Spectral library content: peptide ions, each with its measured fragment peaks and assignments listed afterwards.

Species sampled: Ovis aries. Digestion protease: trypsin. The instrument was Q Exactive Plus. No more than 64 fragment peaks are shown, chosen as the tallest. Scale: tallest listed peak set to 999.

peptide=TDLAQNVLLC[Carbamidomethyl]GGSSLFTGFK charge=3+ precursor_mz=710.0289
<peaks>
mass=147.1126;height=266 [y1],
mass=157.0603;height=226,
mass=159.0913;height=493,
mass=169.1329;height=258,
mass=173.1287;height=241,
mass=175.1186;height=707,
mass=183.1126;height=274,
mass=186.1237;height=352,
mass=187.0710;height=210,
mass=187.1440;height=483,
mass=189.0860;height=241 [a2],
mass=197.1285;height=242,
mass=199.1797;height=283,
mass=201.1234;height=308,
mass=215.1386;height=465,
mass=217.0815;height=315 [b2],
mass=227.1764;height=206,
mass=230.0774;height=316,
mass=231.1145;height=218,
mass=233.1645;height=207,
mass=239.1132;height=203,
mass=242.1494;height=288,
mass=243.1321;height=239,
mass=244.0924;height=233,
mass=260.1060;height=611,
mass=261.1594;height=211,
mass=275.0821;height=198 [int(C[Carbamidomethyl]GG)],
mass=288.2027;height=214,
mass=297.1551;height=203,
mass=330.1673;height=199 [b3],
mass=351.2031;height=433 [y3],
mass=401.2081;height=275 [b4],
mass=442.2755;height=524,
mass=452.2493;height=548 [y4],
mass=494.2726;height=308,
mass=570.3372;height=212,
mass=594.3248;height=232,
mass=599.3216;height=793 [y5],
mass=609.2967;height=208,
mass=643.2999;height=419 [b6],
mass=657.3638;height=739,
mass=668.9056;height=398,
mass=669.4048;height=478,
mass=708.3651;height=198,
mass=712.4014;height=269 [y6],
mass=732.9559;height=208,
mass=733.4473;height=415,
mass=742.3671;height=540 [b7],
mass=757.3884;height=408,
mass=770.4408;height=232,
mass=799.4299;height=337 [y7],
mass=823.3808;height=231,
mass=835.4984;height=544,
mass=870.4686;height=503,
mass=886.4595;height=410 [y8],
mass=890.9695;height=227,
mass=941.5178;height=243,
mass=943.4880;height=408 [y9],
mass=948.5689;height=272,
mass=1000.5094;height=999 [y10],
mass=1076.6354;height=238,
mass=1127.5801;height=329,
mass=1160.5408;height=615 [y11],
mass=1273.6211;height=254 [y12]
</peaks>
Certainty: almost certain